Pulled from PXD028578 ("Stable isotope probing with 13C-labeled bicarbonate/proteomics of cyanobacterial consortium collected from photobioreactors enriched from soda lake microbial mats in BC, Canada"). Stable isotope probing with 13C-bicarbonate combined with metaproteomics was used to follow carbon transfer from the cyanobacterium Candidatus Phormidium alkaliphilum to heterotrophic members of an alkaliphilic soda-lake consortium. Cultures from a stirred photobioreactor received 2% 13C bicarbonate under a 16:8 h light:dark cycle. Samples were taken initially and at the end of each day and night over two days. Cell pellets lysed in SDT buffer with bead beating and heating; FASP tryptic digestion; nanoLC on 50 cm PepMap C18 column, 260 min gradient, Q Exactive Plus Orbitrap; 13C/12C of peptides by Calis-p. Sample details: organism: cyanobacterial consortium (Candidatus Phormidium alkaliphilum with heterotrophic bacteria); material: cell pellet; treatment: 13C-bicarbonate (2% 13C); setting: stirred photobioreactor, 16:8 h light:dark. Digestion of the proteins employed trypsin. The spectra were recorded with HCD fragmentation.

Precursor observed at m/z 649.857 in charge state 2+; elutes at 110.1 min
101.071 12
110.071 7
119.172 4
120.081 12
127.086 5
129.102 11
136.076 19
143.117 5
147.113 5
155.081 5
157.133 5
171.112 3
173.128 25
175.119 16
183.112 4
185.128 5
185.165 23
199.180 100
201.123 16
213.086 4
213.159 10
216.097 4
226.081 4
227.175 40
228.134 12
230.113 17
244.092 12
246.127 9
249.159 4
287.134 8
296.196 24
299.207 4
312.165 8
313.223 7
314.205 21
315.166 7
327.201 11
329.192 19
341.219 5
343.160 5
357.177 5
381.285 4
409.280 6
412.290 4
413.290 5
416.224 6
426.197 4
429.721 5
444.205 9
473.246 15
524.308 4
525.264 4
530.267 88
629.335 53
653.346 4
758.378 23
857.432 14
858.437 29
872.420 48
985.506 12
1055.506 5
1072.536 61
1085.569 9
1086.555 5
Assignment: LISLNEVGGSPGR, 99%
Elemental formula: C55H95N17O19 | Share of listed intensity explained: 71% | Cleavages seen: 10 of 12 | Residues the ladder does not order: P11-G12
Matched peaks:
101.071 12 unknown
110.071 7 unknown
119.172 4 unknown
120.081 12 unknown
127.086 5 int(PG-CO)
129.102 11 unknown
136.076 19 unknown
143.117 5 unknown
147.113 5 unknown
155.081 5 int(PG)
157.133 5 unknown
171.112 3 unknown
173.128 25 int(IS-CO)
175.119 16 y1
183.112 4 int(IS-H2O)
185.128 5 unknown
185.165 23 unknown
199.180 100 a2
201.123 16 int(IS)
213.086 4 unknown
213.159 10 unknown
216.097 4 int(NE-CO)
226.081 4 int(NE-H2O)
227.175 40 b2
228.134 12 int(LN)
230.113 17 unknown
244.092 12 int(NE)
246.127 9 unknown
249.159 4 unknown
287.134 8 unknown
296.196 24 b3-H2O
299.207 4 unknown
312.165 8 y3-NH3
313.223 7 unknown
314.205 21 b3
315.166 7 int(SLN)
327.201 11 unknown
329.192 19 y3
341.219 5 unknown
343.160 5 int(NEV)
357.177 5 int(LNE)
381.285 4 unknown
409.280 6 b4-H2O
412.290 4 unknown
413.290 5 unknown
416.224 6 y4
426.197 4 unknown
429.721 5 unknown
444.205 9 int(SLNE)
473.246 15 y5
524.308 4 b5-NH3
525.264 4 unknown
530.267 88 y6
629.335 53 y7
653.346 4 b6-NH3
758.378 23 y8
857.432 14 unknown
858.437 29 unknown
872.420 48 y9
985.506 12 y10
1055.506 5 y11-NH3
1072.536 61 y11
1085.569 9 unknown
1086.555 5 unknown